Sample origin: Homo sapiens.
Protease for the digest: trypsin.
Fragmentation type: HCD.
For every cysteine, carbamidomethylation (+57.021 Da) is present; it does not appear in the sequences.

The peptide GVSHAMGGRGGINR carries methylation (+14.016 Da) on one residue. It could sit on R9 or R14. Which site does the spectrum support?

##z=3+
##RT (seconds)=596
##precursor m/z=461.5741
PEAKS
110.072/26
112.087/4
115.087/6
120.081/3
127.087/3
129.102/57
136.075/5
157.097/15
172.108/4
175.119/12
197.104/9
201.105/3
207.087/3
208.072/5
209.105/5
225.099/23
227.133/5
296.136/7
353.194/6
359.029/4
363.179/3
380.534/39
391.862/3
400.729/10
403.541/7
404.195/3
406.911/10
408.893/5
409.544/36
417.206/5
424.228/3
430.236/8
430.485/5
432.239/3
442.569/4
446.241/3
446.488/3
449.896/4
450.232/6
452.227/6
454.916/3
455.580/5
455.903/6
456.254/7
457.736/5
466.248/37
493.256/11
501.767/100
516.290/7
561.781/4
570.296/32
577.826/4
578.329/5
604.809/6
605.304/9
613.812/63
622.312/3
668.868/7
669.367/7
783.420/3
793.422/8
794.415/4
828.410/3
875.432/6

The position is R9, as in GVSHAMGGR[+14.0157]GGINR. A fit to y1+ at 175.119 and y5+ at 516.290 is obtained with R9 and not with R14.

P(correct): 99%
Fragment matches:
- y1+, 175.119
- y5+, 516.290
- y8++, 400.729
- y9++, 466.248
- y10++, 501.767
- y11++, 570.296
- y11+++, 380.534
- y12++, 613.812
- y12+++, 409.544
- y13+++, 442.569
- b2+, 157.097
- b5+, 452.227
- y8-NH3+, 783.420
- y9-NH3++, 457.736
- y10-NH3++, 493.256
- y11-NH3++, 561.781
- y12-NH3++, 605.304
- b4-H2O+, 363.179
- a2+, 129.102
- a5+, 424.228
- precursor-NH3+++, 455.903
- int. SH-CO, 197.104
- int. SH-H2O, 207.087
- int. HA, 209.105
- int. SH, 225.099
- int. SHA, 296.136
- imm H, 110.072
- imm R-NH3, 112.087